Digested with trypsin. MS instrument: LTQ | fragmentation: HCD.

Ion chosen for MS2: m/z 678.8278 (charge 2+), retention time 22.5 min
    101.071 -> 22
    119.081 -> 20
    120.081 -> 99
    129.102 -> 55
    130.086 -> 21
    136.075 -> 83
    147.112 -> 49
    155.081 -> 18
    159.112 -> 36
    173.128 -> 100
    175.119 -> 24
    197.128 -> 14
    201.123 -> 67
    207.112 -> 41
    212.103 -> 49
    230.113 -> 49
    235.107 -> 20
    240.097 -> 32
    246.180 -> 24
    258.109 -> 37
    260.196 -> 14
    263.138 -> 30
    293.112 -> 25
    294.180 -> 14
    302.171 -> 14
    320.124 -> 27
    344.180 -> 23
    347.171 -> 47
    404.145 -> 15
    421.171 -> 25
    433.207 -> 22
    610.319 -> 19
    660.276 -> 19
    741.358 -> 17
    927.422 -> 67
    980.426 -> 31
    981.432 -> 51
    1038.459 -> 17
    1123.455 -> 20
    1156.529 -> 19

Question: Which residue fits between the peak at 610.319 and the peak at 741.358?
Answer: Delta = 131.039; match: methionine (M) (residue mass 131.040).

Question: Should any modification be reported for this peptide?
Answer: None to report.

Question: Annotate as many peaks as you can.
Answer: 101.07 (imm. Q), 120.08 (imm. F), 129.10 (y1-H2O), 130.09 (y1-NH3), 147.11 (y1), 173.13 (a2), 201.12 (b2), 294.18 (y2), 302.17 (b3), 610.32 (y5), 741.36 (y6), 927.42 (y8), 1038.46 (y9-NH3), 1156.53 (y10)

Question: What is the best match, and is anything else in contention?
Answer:
1. SLTQGEMSQTFK (prob. 99%)

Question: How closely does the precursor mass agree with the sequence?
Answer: The calculated m/z comes out at 678.8268, for an error of +1.4 ppm.

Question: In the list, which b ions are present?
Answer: b2 and b3.

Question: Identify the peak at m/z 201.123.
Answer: m/z: 201.123 | Ion: b2 | Description: the first 2 residues (SL), charge 1+

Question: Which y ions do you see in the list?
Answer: y1, y2, y5, y6, y8 and y10.